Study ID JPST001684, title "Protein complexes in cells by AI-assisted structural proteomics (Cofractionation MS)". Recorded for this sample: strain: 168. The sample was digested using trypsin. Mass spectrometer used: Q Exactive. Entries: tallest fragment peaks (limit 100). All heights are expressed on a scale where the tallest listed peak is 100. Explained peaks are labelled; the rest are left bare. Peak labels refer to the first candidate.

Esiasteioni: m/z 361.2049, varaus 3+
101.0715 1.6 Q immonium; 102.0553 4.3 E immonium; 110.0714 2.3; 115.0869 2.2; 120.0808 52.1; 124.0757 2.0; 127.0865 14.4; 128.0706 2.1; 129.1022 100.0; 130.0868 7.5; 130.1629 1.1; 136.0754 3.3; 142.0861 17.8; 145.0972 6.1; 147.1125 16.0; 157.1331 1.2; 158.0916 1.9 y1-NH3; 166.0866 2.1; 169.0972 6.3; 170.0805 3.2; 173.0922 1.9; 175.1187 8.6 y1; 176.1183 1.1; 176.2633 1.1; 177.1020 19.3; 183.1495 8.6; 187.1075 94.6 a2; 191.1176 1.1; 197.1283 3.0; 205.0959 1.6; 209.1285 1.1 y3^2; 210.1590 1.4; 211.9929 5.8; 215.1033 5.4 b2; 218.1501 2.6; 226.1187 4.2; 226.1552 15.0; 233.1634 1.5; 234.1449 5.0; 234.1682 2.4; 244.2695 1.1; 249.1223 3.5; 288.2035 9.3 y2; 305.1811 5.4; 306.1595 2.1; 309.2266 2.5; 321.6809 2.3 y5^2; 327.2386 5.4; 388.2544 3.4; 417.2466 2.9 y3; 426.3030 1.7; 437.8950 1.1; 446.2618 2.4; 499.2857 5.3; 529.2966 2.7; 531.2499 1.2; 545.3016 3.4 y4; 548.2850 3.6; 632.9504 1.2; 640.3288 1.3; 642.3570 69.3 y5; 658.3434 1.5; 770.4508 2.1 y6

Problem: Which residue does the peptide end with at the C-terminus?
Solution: R, arginine.

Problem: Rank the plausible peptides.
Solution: DVPKPQEIR (confidence 99%)

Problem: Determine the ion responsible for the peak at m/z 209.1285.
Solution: The peak at m/z 209.1285 belongs to y3^2, i.e. the last 3 residues (EIR), charge 2+.

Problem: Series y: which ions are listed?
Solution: y1, y2, y3, y4, y5 and y6.

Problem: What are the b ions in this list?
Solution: b2.